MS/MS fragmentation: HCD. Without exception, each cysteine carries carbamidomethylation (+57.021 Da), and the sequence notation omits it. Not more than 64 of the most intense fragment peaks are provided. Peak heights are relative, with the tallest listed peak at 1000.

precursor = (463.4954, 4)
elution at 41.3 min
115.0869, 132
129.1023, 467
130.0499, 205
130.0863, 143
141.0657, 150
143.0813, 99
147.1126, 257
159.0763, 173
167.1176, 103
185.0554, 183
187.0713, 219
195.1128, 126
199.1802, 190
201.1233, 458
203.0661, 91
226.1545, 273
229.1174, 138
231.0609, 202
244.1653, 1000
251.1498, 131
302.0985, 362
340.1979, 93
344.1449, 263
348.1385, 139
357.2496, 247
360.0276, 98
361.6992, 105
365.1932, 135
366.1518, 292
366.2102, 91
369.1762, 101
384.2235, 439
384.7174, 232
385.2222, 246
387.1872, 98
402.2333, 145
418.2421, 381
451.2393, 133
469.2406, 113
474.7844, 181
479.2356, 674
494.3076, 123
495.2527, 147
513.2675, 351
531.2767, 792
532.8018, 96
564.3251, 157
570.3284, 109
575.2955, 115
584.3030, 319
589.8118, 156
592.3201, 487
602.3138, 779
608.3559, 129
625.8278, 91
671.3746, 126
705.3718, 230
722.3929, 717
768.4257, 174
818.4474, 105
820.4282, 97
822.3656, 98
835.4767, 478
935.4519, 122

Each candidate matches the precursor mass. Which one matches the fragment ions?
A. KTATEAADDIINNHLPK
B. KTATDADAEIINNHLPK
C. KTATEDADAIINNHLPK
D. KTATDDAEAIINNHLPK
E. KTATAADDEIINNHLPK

Answer: A

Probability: 0.99
Ions assigned:
int AA-28 115.09
y1-18 129.10
y1-17 130.09
int AA 143.08
y1 147.11
int AD-28 159.08
int AD 187.07
int DI-28 201.12
int DD-28 203.07
y2-18 226.15
int DI 229.12
int DD 231.06
y2 244.17
int HL 251.15
int ADD 302.10
int DDI 344.14
y3 357.25
y6^2 361.70
int NHL 365.19
int NNH 366.15
b4-18 384.22
b4 402.23
y7^2 418.24
y8^2 474.78
int INNH 479.24
y4 494.31
b5-18 513.27
b5 531.28
b6-18 584.30
y10^2 589.81
b6 602.31
y5 608.36
y6-17 705.37
y6 722.39
y7-17 818.45
y7 835.48